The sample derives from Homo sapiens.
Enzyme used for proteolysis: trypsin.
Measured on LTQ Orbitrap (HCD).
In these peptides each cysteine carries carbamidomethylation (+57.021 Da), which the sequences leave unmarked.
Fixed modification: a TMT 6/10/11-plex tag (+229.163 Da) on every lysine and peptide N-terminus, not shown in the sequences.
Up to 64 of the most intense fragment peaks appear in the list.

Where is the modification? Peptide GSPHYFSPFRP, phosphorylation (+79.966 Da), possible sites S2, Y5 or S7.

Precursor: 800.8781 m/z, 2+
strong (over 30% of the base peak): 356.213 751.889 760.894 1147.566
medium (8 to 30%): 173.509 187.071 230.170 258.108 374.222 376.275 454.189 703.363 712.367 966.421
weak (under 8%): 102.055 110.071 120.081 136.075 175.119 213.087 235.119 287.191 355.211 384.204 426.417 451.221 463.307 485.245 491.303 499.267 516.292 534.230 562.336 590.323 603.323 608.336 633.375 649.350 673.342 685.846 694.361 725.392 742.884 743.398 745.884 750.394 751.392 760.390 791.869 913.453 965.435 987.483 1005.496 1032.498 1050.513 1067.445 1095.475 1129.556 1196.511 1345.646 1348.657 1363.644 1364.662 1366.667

b2 at 454.189, y7 at 913.453 and y9 at 1147.566 can be explained by S2 but not by Y5. Evidence: b2 at 454.189, y7 at 913.453 and y9 at 1147.566. Fits S2. Does not fit S7. The modification lies on S2, hence GS[Phospho]PHYFSPFRP.

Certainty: 99%
Ion assignments: [(516.292, "y4"), (603.323, "y5"), (750.394, "y6"), (913.453, "y7"), (1050.513, "y8"), (1147.566, "y9"), (287.191, "b1"), (454.189, "b2"), (499.267, "y4-NH3"), (1032.498, "y8-H2O"), (1129.556, "y9-H2O"), (356.213, "b2-H3PO4"), (590.323, "b4-H3PO4"), (987.483, "b7-H3PO4"), (1067.445, "b7-H2O"), (534.230, "b7-H2O(2+)"), (694.361, "b10-H3PO4(2+)"), (751.889, "precursor-H3PO4(2+)"), (791.869, "precursor-H2O(2+)"), (235.119, "int(PH)"), (110.071, "Imm-H"), (120.081, "Imm-F"), (136.075, "Imm-Y"), (230.170, "intact tag")]